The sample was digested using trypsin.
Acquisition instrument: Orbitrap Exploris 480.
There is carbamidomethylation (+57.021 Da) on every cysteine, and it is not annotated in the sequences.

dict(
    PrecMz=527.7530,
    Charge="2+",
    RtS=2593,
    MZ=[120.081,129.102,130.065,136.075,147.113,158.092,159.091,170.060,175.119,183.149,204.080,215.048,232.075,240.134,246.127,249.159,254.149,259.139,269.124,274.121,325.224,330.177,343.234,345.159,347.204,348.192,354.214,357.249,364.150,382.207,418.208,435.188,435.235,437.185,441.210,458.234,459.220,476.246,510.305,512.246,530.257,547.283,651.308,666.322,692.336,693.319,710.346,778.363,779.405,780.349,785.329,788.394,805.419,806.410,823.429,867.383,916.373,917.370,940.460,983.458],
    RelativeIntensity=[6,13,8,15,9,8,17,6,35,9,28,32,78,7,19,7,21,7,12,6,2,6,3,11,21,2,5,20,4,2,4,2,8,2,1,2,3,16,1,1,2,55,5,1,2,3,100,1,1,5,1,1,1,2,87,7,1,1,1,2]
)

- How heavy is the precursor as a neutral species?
  The value is 1053.491 Da, the product of (m/z − 1.00728) and 2.

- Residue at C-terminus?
  Arginine, i.e. R.

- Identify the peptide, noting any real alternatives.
  ACLYAEATR [near certain, 99%]

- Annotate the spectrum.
  175.119  y1
347.204  y3
476.246  y4
547.283  y5
710.346  y6
823.429  y7
983.458  y8
232.075  b2
345.159  b3
158.092  y1-NH3
259.139  y2-NH3
330.177  y3-NH3
458.234  y4-H2O
459.220  y4-NH3
530.257  y5-NH3
692.336  y6-H2O
693.319  y6-NH3
805.419  y7-H2O
806.410  y7-NH3
204.080  a2
246.127  int CL-CO
274.121  int CL
348.192  int LYA
364.150  int YAE
435.188  int YAEA
437.185  int CLY
136.075  Imm-Y
Likely also present: WSESEPYR (2+, m/z 527.23): y3 435.235, y5 651.308, y6 780.349, y7 867.383